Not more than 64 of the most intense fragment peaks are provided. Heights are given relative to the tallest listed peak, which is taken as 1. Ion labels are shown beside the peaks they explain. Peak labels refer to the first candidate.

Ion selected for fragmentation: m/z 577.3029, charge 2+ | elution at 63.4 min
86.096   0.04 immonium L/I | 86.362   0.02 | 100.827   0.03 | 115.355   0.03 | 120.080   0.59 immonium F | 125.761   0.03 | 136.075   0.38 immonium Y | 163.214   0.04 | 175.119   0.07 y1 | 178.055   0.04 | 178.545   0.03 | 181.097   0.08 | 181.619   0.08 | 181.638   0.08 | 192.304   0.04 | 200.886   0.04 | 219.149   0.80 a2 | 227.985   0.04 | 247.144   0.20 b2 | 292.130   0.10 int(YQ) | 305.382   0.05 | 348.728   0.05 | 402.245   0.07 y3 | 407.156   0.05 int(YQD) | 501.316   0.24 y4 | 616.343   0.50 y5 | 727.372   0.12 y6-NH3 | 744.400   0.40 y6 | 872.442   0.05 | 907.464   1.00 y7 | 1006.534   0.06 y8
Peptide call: FVYQDVNLR [0.99]
Modifications: none
Monoisotopic mass: 1152.5928 Da
Bond coverage: 7 of 8
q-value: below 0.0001
From protein: Small ribosomal subunit protein uS3m (RPS3, Q95749)
Observed mass: 1152.591 Da
Order not fixed by the main ion series: N7-L8

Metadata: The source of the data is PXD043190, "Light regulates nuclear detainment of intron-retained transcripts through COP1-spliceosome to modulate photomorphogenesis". The biological source of the sample is Arabidopsis thaliana. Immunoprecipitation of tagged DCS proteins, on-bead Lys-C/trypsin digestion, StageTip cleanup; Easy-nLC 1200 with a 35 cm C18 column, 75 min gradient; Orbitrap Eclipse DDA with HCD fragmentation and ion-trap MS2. Sample details: genotype: DCS1 overexpression (YFP tag); treatment: immunoprecipitation bait DCS1 (YFP tag). Digest: trypsin. Peptide fragmentation: HCD.